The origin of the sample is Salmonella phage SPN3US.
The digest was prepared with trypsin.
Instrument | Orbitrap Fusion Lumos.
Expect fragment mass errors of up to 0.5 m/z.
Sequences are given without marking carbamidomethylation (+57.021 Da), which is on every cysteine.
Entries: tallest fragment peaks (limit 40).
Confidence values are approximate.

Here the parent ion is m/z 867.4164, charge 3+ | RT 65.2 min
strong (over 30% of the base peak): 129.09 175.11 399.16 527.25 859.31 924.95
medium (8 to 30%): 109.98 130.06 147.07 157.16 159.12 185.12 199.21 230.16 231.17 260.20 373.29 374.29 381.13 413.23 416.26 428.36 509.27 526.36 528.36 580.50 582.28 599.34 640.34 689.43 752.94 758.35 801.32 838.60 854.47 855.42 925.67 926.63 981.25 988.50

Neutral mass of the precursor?
2599.227 Da, obtained as 3 × (m/z − 1.00728).

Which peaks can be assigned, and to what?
{"y1": 175.11, "y3": 413.23, "y4": 526.36, "y7": 854.47, "y12++": 689.43, "y14++": 801.32, "y17++": 981.25, "b4": 399.16, "b5": 527.25, "b6": 640.34, "b15++": 838.60, "y1-H2O": 157.16, "b4-H2O": 381.13, "y4-NH3 or b5-H2O": 509.27, "imm H": 109.98, "b5 isotope": 528.36}

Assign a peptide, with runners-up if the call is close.
(-17.03)-QGETQLLFVSHHAEDAPACITHR
Confidence in the match: 0.99
Also possible: none in contention

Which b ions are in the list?
b4, b5, b6 and b15.

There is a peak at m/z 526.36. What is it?
That peak, m/z 526.36, is y4: the last 4 residues (ITHR), charge 1+.

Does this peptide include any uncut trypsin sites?
Missed sites: 0.

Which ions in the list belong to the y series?
y1, y3, y4, y7, y12, y14 and y17.